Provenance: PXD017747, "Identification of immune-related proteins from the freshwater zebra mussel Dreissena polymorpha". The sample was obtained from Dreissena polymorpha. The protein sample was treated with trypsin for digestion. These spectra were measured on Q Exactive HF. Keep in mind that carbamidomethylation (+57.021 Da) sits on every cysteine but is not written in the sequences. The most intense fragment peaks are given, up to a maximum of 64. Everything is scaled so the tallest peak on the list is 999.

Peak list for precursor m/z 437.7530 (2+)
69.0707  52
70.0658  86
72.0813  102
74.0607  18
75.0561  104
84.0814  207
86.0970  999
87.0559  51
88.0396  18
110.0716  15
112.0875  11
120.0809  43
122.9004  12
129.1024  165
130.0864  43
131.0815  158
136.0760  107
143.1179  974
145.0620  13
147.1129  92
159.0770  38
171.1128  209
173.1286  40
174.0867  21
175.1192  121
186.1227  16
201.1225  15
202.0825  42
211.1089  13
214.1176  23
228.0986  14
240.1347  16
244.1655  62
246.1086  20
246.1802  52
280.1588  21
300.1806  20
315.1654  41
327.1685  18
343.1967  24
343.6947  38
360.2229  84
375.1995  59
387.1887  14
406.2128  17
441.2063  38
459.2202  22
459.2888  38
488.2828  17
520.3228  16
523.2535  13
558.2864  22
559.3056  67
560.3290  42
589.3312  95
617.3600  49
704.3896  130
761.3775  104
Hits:
1) GISGTVNVK, very high, 99%
Formula: C37H67N11O13
Calculated monoisotopic mass: 873.4920 Da
Mass error: -0.6 ppm
Share of listed intensity explained: 74%
Cleavages seen: 7 of 8
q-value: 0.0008
Protein: Uncharacterized protein (DPMN_085285, A0A9D3YCG8)
Stretches of unproven order: G1-I2
Fragment matches: imm V = 72.0813, imm T = 74.0607, imm K-NH3 = 84.0814, imm L/I = 86.0970, imm N = 87.0559, y1-H2O = 129.1024, y1-NH3 = 130.0864, internal GT-CO = 131.0815, a2 = 143.1179, internal SG = 145.0620, y1 = 147.1129, internal GT = 159.0770, b2 = 171.1128, internal IS-CO = 173.1286, internal VN-CO = 186.1227, internal IS = 201.1225, internal VN = 214.1176, internal SGT-H2O = 228.0986, b3-H2O = 240.1347, internal SGT = 246.1086, y2 = 246.1802, y6-H2O^2+ = 300.1806, b4 = 315.1654, y3-NH3 = 343.1967, y7-H2O^2+ = 343.6947, y3 = 360.2229, y4 = 459.2888, y6 = 617.3600, y7 = 704.3896
Apparently also in the isolation window: IGDTIAER [z=2] - y1 = 175.1192, y3 = 375.1995, b4 = 387.1887, y4 = 488.2828, y5 = 589.3312, y7 = 761.3775